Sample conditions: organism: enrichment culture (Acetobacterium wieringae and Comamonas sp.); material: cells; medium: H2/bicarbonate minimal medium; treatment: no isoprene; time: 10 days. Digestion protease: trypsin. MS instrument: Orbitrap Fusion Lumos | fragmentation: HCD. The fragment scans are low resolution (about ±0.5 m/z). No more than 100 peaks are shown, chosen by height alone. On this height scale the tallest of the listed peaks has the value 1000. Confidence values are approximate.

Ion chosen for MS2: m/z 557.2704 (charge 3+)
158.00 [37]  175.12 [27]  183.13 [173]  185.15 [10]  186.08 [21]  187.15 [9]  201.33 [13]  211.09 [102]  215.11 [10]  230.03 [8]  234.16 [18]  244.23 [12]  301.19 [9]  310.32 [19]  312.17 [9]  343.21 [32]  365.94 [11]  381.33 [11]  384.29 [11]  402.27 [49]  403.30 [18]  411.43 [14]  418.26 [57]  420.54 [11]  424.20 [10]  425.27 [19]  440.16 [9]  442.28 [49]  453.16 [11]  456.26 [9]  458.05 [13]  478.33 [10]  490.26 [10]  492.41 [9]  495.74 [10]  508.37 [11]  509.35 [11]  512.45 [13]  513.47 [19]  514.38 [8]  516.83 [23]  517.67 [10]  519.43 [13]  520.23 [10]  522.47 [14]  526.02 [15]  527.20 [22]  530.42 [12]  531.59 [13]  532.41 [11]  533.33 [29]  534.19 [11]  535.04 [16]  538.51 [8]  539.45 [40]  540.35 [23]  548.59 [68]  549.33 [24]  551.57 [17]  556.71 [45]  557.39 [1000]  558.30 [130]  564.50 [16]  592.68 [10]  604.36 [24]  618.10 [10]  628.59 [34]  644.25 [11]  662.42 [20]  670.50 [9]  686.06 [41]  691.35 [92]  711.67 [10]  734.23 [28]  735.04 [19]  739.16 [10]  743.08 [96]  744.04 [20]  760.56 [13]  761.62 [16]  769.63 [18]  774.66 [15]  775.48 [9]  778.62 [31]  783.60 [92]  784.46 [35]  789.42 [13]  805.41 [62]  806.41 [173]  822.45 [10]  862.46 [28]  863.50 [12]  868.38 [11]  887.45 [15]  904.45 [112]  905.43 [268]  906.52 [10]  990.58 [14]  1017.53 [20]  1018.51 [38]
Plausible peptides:
1. NANDAGHKTVEMPASK - 0.99
Mods: none
Elemental formula: C68H112N22O25S
Monoisotopic mass: 1668.7890 Da
Error: +0.2 ppm
Matched intensity: 11%
Matched peaks: 158.00 (a2) | 186.08 (b2) | 234.16 (y2) | 402.27 (y4) | 403.30 (y4 isotope) | 533.33 (y5) | 534.19 (y5 isotope) | 628.59 (y12++) | 686.06 (y13++) | 743.08 (y14++) | 778.62 (y15++) | 862.46 (y8) | 863.50 (y8 isotope)